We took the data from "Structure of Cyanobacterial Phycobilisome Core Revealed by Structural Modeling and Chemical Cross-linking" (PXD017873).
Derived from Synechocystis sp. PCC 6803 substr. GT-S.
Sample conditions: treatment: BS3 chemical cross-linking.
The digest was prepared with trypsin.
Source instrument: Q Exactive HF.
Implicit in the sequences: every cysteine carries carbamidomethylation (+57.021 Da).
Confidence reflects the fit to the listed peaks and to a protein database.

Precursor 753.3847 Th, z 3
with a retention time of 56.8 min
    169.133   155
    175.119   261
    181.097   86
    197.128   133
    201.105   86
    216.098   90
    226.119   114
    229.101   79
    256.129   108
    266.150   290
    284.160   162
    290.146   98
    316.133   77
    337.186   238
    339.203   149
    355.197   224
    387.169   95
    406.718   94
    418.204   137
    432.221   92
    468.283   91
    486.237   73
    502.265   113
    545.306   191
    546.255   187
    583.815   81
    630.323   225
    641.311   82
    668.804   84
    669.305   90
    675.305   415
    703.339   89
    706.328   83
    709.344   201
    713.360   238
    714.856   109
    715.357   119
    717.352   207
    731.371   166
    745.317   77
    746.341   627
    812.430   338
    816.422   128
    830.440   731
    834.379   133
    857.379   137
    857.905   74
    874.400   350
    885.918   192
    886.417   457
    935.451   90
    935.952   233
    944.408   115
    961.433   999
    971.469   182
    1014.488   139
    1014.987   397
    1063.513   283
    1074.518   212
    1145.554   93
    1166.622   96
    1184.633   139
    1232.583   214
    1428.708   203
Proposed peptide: PQLYQTVPVSAISQAEQQDR (0.99)
Modifications: none
Molecular formula: C97H156N28O34
Calculated mass: 2257.1339 Da
Share of listed intensity explained: 62%
Bond coverage: 16 of 19
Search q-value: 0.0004
Protein: Phycobiliprotein ApcE (apcE, Q55544)
Organism: Synechocystis sp.
Neutral mass: 2257.132 Da
What each peak is:
169.133  internal-VP-28
175.119  y1
197.128  internal-VP
216.098  internal-SQ
226.119  b2
266.150  internal-PVS-18
284.160  internal-PVS
290.146  y2
339.203  b3
355.197  internal-PVSA
418.204  y3
468.283  internal-PVSAI
502.265  b4
630.323  b5
675.305  y5
713.360  b6-18
714.856  y13^2
715.357  y13^2 iso1
731.371  b6
746.341  y6
812.430  b7-18
830.440  b7
857.379  y7-17
874.400  y7
944.408  y8-17
961.433  y8
1074.518  y9
1145.554  y10
1166.622  b11-18
1184.633  b11
1232.583  y11
1428.708  y13